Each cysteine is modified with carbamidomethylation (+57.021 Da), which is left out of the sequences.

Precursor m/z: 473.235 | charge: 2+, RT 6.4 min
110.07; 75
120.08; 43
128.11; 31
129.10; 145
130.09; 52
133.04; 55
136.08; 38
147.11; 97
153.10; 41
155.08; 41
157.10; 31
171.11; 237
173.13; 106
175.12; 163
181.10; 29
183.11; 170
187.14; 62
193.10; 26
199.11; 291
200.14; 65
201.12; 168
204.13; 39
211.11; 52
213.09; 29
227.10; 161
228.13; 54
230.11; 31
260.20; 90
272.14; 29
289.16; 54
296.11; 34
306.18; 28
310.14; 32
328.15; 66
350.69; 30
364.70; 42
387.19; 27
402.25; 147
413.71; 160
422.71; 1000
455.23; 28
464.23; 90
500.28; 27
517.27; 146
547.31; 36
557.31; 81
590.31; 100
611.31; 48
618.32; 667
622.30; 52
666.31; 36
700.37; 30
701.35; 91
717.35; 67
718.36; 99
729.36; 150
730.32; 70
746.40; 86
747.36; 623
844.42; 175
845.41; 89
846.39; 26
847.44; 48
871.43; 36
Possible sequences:
1) TPETDLNR, probability 0.99
Modified residues: none
Formula: C38H64N12O16
Bonds covered: 7 of 7
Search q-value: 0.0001
Protein match: Putative ectonucleotide pyrophosphatase/phosphodiesterase family member 1-like (SMAX5B_019623, A0A2U9CX14)
Position in protein: 457-464
Organism: Scophthalmus maximus
Observed mass: 944.455 Da
Residues whose order the peaks leave open: none
Annotation:
171.11 a2
175.12 y1
181.10 b2-H2O
199.11 b2
200.14 int(LN-CO)
227.10 int(PE)
228.13 int(LN)
272.14 y2-NH3
289.16 y2
310.14 b3-H2O
328.15 b3
402.25 y3
413.71 y7-H2O++
422.71 y7++
464.23 p-H2O++
517.27 y4
618.32 y5
747.36 y6
844.42 y7

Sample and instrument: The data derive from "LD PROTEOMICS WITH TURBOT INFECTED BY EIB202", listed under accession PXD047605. Source species: Scophthalmus maximus. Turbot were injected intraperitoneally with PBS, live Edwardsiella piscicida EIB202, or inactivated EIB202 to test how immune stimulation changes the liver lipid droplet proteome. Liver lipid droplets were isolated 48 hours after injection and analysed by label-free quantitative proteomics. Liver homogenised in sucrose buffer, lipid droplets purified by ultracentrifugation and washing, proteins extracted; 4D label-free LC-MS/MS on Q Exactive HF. The sample: material: liver lipid droplets; time: 48 hours post-injection; treatment: PBS injection (control). Proteins were subjected to digestion with trypsin. Instrument: Q Exactive HF, HCD.